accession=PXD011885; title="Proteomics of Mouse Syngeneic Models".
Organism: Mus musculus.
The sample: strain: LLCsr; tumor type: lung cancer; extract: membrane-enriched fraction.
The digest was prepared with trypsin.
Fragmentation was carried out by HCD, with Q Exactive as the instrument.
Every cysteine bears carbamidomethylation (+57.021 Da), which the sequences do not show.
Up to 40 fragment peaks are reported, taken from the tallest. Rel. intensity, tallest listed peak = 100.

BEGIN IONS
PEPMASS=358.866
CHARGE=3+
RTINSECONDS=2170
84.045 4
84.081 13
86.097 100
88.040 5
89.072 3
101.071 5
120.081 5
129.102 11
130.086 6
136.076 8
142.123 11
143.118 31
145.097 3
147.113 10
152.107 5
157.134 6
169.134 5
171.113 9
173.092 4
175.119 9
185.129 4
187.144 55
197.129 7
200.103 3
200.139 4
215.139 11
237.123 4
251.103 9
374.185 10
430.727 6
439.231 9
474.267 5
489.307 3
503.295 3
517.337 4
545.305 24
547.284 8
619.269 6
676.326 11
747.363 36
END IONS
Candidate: LTIAEERDK
Reliability: 0.99
PTMs: none; Calculated monoisotopic mass: 1073.5717 Da; Matched intensity: 64%; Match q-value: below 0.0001; Order not shown by the fragments: L1-T2, E6-D8
Peak identities:
imm(E-H2O) 84.045
imm(K-NH3) 84.081
imm(L/I) 86.097
imm(D) 88.040
y1-H2O 129.102
y1-NH3 130.086
y1 147.113
internal IA-CO 157.134
internal IA 185.129
a2 187.144
b2-H2O 197.129
b2 215.139
y6++ 374.185
y7++ 430.727
y4 547.284
y5 676.326
y6 747.363